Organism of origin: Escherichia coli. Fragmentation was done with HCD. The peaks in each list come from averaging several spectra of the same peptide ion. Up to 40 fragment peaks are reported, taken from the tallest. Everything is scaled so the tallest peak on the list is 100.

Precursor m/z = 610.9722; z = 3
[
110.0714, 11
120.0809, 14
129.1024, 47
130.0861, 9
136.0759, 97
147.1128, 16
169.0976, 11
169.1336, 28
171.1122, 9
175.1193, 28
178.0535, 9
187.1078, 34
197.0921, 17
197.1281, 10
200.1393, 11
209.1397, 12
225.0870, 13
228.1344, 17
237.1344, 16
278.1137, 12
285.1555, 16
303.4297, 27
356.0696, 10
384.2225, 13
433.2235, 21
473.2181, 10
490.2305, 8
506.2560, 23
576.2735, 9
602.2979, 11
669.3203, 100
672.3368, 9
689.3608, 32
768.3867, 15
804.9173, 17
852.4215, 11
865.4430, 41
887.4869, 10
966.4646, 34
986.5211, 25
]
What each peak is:
ion	m/z
y1 +K	147.1128
y5	506.2560
y6 +Y	669.3203
y7 +V	768.3867
y8 +P	865.4430
y8²⁺	433.2235
b2 +AK	200.1393
b5 +DFN	576.2735
b6 +I	689.3608
b7 +Y	852.4215
b8 +N	966.4646
y1-H2O	129.1024
y1-NH3	130.0861
b6-NH3	672.3368
internal PV-CO	169.1336
internal PV	197.1281
internal NI	228.1344
internal YN	278.1137
internal DFNI	490.2305
imm F	120.0809
imm Y	136.0759
Proposed peptide: AKDFNIYNPVYGNTSK (prob. 0.99)
Mods: none
Chemical formula: C83H123N21O26
Calculated monoisotopic mass: 1829.8948 Da
Matched intensity: 66%
Bond coverage: 9 of 15